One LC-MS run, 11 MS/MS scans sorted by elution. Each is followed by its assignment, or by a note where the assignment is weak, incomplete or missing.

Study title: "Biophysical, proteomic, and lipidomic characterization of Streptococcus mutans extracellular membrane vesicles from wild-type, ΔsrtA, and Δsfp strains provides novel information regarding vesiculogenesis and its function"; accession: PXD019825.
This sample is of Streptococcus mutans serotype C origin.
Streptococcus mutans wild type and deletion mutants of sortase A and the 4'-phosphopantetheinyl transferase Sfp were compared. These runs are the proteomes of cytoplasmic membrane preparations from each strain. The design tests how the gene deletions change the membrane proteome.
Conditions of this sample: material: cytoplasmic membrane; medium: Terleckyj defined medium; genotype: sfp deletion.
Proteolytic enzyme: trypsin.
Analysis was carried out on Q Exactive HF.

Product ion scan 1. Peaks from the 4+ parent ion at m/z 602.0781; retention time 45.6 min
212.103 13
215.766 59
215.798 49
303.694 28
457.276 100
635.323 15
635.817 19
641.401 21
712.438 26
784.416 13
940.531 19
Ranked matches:
  QRQTAAQENKNPVDLAAIPNVK (0.90)
Peaks accounted for:
212.103 13 int NP
215.766 59 ?
215.798 49 ?
303.694 28 ?
457.276 100 y_4
635.323 15 b_11++
635.817 19 ?
641.401 21 y_6
712.438 26 y_7
784.416 13 b_7
940.531 19 y_9

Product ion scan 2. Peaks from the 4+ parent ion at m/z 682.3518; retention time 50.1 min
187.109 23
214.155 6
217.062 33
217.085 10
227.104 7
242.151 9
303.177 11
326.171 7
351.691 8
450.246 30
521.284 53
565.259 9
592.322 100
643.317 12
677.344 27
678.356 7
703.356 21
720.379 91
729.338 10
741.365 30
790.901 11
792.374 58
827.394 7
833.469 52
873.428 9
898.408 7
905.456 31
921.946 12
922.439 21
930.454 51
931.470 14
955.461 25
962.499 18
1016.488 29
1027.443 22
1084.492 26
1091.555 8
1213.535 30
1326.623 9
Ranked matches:
  SAYKDYKPEVTAQVIQLDSEDKAK (0.90)
Peaks accounted for:
187.109 23 ?
214.155 6 ?
217.062 33 ?
217.085 10 ?
227.104 7 ?
242.151 9 ?
303.177 11 ?
326.171 7 int PEV
351.691 8 ?
450.246 30 ?
521.284 53 ?
565.259 9 b_5
592.322 100 ?
643.317 12 ?
677.344 27 y_6
678.356 7 y_12-H2O++
703.356 21 ?
720.379 91 ?
729.338 10 ?
741.365 30 b_13++
790.901 11 b_14++
792.374 58 y_7
827.394 7 ?
833.469 52 ?
873.428 9 ?
898.408 7 ?
905.456 31 y_8
921.946 12 ?
922.439 21 ?
930.454 51 ?
931.470 14 ?
955.461 25 ?
962.499 18 ?
1016.488 29 y_9-NH3
1027.443 22 ?
1084.492 26 ?
1091.555 8 ?
1213.535 30 ?
1326.623 9 ?
Looks chimeric with: SVNGREPSQEELQAAFQR, charge 3, m/z 682.67; its peaks: 187.109 is b_2, 303.177 is y_2, 450.246 is y_3, 521.284 is y_4, 592.322 is y_5, 643.317 is b_6, 720.379 is y_6, 827.394 is b_8, 955.461 is b_9, 962.499 is y_8, 1213.535 is b_11, 1326.623 is b_12

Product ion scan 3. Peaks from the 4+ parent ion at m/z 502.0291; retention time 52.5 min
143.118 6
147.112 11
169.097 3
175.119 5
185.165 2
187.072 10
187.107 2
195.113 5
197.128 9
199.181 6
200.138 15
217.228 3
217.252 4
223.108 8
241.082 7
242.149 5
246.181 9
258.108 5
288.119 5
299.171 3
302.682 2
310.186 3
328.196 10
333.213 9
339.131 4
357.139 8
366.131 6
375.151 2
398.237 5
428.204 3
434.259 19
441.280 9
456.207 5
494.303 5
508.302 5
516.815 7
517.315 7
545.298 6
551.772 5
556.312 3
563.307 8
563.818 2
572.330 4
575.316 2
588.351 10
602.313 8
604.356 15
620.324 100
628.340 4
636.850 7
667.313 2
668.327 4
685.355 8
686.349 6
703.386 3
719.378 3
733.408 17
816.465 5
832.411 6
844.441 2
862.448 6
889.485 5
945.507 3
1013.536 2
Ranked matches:
  AKQLFKEGLQEIGETSVK (0.99)
Peaks accounted for:
143.118 6 ?
147.112 11 y_1
169.097 3 int SV-H2O
175.119 5 ?
185.165 2 ?
187.072 10 int EG
187.107 2 int SV
195.113 5 ?
197.128 9 ?
199.181 6 ?
200.138 15 b_2
217.228 3 ?
217.252 4 ?
223.108 8 ?
241.082 7 ?
242.149 5 int QL
246.181 9 y_2
258.108 5 int QE
288.119 5 int GET
299.171 3 int GLQ
302.682 2 ?
310.186 3 b_3-H2O
328.196 10 b_3
333.213 9 y_3
339.131 4 ?
357.139 8 ?
366.131 6 ?
375.151 2 int GETS
398.237 5 ?
428.204 3 ?
434.259 19 y_4
441.280 9 b_4
456.207 5 ?
494.303 5 ?
508.302 5 b_9++
516.815 7 ?
517.315 7 int KQLF
545.298 6 y_5-H2O
551.772 5 ?
556.312 3 ?
563.307 8 y_5
563.818 2 b_10-NH3++
572.330 4 b_10++
575.316 2 ?
588.351 10 b_5
602.313 8 y_6-H2O
604.356 15 ?
620.324 100 y_6
628.340 4 b_11-NH3++
636.850 7 b_11++
667.313 2 ?
668.327 4 ?
685.355 8 ?
686.349 6 ?
703.386 3 ?
719.378 3 ?
733.408 17 y_7
816.465 5 ?
832.411 6 ?
844.441 2 y_8-H2O
862.448 6 y_8
889.485 5 ?
945.507 3 ?
1013.536 2 ?

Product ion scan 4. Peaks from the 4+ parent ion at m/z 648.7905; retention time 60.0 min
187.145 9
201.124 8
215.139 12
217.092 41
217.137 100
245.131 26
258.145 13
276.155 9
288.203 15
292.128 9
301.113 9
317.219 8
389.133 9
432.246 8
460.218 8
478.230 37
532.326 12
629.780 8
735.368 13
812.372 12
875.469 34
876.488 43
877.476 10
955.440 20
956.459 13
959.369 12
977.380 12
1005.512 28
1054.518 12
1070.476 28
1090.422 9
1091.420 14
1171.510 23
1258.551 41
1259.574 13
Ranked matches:
  LMGQDYHSGMTLSTDGYKEAMEK (0.90)
Peaks accounted for:
187.145 9 int TL-CO
201.124 8 int LS
215.139 12 int TL
217.092 41 ?
217.137 100 a_2
245.131 26 b_2
258.145 13 y_2-H2O
276.155 9 y_2
288.203 15 ?
292.128 9 ?
301.113 9 int GQD
317.219 8 ?
389.133 9 ?
432.246 8 ?
460.218 8 y_4-H2O
478.230 37 y_4
532.326 12 ?
629.780 8 y_11++
735.368 13 y_6
812.372 12 ?
875.469 34 ?
876.488 43 ?
877.476 10 ?
955.440 20 y_8
956.459 13 ?
959.369 12 ?
977.380 12 ?
1005.512 28 ?
1054.518 12 ?
1070.476 28 y_9
1090.422 9 ?
1091.420 14 ?
1171.510 23 y_10
1258.551 41 y_11
1259.574 13 ?

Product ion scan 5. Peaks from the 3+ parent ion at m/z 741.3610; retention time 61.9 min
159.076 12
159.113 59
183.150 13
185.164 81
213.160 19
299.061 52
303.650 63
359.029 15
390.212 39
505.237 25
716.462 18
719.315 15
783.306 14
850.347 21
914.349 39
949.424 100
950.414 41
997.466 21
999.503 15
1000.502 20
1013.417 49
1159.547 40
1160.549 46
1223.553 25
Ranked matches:
  LVETQDAKNPIVMMM[Oxidation]DSGAR (0.50)
  LVETQDAKNPIVMM[Oxidation]MDSGAR (0.40)
These differ only in where the modification sits.
Peaks accounted for, assuming the first:
159.076 12 ?
159.113 59 ?
183.150 13 ?
185.164 81 a_2
213.160 19 b_2
299.061 52 ?
303.650 63 ?
359.029 15 ?
390.212 39 y_4
505.237 25 y_5
716.462 18 ?
719.315 15 y_7-CH4SO
783.306 14 y_7
850.347 21 y_8-CH4SO
914.349 39 y_8
949.424 100 y_9-CH4SO
950.414 41 ?
997.466 21 ?
999.503 15 b_9
1000.502 20 ?
1013.417 49 y_9
1159.547 40 ?
1160.549 46 ?
1223.553 25 y_11

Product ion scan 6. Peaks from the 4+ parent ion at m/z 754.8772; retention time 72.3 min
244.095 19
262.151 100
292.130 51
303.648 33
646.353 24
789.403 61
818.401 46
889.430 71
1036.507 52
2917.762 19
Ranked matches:
  YQPNHTQVTIYKEAGHLFAGDGIVDSR (0.60)
Peaks accounted for:
244.095 19 int AGD
262.151 100 y_2
292.130 51 b_2
303.648 33 ?
646.353 24 y_6
789.403 61 ?
818.401 46 y_8
889.430 71 y_9
1036.507 52 y_10
2917.762 19 ?

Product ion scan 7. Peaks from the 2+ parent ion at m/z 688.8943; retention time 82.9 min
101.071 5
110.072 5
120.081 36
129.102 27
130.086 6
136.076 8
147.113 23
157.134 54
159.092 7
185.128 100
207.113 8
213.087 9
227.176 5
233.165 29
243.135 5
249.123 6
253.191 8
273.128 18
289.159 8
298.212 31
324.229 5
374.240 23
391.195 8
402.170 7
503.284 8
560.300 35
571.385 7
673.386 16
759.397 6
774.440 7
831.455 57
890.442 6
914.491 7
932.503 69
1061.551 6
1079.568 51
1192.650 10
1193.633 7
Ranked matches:
  ALLFTGTIGENLK (0.99)
Peaks accounted for:
101.071 5 ?
110.072 5 ?
120.081 36 immonium F
129.102 27 y_1-H2O
130.086 6 y_1-NH3
136.076 8 ?
147.113 23 y_1
157.134 54 a_2
159.092 7 ?
185.128 100 b_2
207.113 8 ?
213.087 9 ?
227.176 5 int LL
233.165 29 ?
243.135 5 ?
249.123 6 int FT
253.191 8 ?
273.128 18 ?
289.159 8 ?
298.212 31 b_3
324.229 5 ?
374.240 23 y_3
391.195 8 ?
402.170 7 ?
503.284 8 y_4
560.300 35 y_5
571.385 7 ?
673.386 16 y_6
759.397 6 ?
774.440 7 y_7
831.455 57 y_8
890.442 6 ?
914.491 7 y_9-H2O
932.503 69 y_9
1061.551 6 y_10-H2O
1079.568 51 y_10
1192.650 10 y_11
1193.633 7 ?

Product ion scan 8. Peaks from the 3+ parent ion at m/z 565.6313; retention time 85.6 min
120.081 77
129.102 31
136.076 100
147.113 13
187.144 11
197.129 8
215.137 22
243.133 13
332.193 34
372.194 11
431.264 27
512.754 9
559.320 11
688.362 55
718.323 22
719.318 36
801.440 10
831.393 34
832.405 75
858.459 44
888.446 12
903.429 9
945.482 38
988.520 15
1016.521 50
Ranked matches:
  ELFIGNYGLEQVGQK (0.99)
Peaks accounted for:
120.081 77 immonium F
129.102 31 y_1-H2O
136.076 100 immonium Y
147.113 13 y_1
187.144 11 ?
197.129 8 ?
215.137 22 a_2
243.133 13 b_2
332.193 34 y_3
372.194 11 b_3-H2O
431.264 27 y_4
512.754 9 ?
559.320 11 y_5
688.362 55 y_6
718.323 22 ?
719.318 36 ?
801.440 10 y_7
831.393 34 ?
832.405 75 ?
858.459 44 y_8
888.446 12 ?
903.429 9 ?
945.482 38 ?
988.520 15 ?
1016.521 50 ?

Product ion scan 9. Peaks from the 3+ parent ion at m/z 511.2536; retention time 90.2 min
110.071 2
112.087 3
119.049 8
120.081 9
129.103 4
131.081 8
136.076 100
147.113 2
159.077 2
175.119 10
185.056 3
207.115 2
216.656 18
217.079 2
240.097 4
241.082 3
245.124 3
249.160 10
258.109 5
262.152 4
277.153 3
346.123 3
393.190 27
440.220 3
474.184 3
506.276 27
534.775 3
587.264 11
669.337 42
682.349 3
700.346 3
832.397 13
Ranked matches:
  ISEEQLYYLMSR (0.99)
Peaks accounted for:
110.071 2 ?
112.087 3 immonium R-NH3
119.049 8 ?
120.081 9 ?
129.103 4 ?
131.081 8 ?
136.076 100 immonium Y
147.113 2 ?
159.077 2 ?
175.119 10 y_1
185.056 3 ?
207.115 2 ?
216.656 18 ?
217.079 2 int SE
240.097 4 int EQ-H2O
241.082 3 ?
245.124 3 y_2-NH3
249.160 10 int LY-CO
258.109 5 int EQ
262.152 4 y_2
277.153 3 int LY
346.123 3 int SEE
393.190 27 y_3
440.220 3 int LYY
474.184 3 int SEEQ
506.276 27 y_4
534.775 3 ?
587.264 11 b_5
669.337 42 y_5
682.349 3 b_6-H2O
700.346 3 b_6
832.397 13 y_6

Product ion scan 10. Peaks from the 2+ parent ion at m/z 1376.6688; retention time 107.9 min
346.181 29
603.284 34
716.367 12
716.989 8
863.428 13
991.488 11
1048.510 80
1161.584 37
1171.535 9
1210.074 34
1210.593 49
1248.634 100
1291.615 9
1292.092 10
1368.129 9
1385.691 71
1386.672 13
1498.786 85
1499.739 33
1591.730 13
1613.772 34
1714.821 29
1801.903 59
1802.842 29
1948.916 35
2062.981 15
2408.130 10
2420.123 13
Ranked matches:
  GIYPTSANFSTDLHSLGQFIQEGNR (0.99)
Peaks accounted for:
346.181 29 y_3
603.284 34 y_5
716.367 12 y_6
716.989 8 ?
863.428 13 y_7
991.488 11 y_8
1048.510 80 y_9
1161.584 37 y_10
1171.535 9 ?
1210.074 34 y_22++
1210.593 49 ?
1248.634 100 y_11
1291.615 9 y_23++
1292.092 10 ?
1368.129 9 parent-NH3++
1385.691 71 y_12
1386.672 13 ?
1498.786 85 y_13
1499.739 33 ?
1591.730 13 b_15
1613.772 34 y_14
1714.821 29 y_15
1801.903 59 y_16
1802.842 29 ?
1948.916 35 y_17
2062.981 15 y_18
2408.130 10 ?
2420.123 13 ?

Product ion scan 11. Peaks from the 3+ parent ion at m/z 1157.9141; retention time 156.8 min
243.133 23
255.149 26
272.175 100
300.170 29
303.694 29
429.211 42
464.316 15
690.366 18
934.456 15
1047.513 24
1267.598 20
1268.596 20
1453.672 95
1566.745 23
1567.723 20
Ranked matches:
  WLEFANQDLAAYIKELIGEGYLEDATELEK (0.60)
Peaks accounted for:
243.133 23 int LE
255.149 26 ?
272.175 100 a_2
300.170 29 b_2
303.694 29 ?
429.211 42 b_3
464.316 15 ?
690.366 18 y_6
934.456 15 ?
1047.513 24 y_9
1267.598 20 y_11
1268.596 20 y_11 isotope
1453.672 95 y_13
1566.745 23 y_14
1567.723 20 ?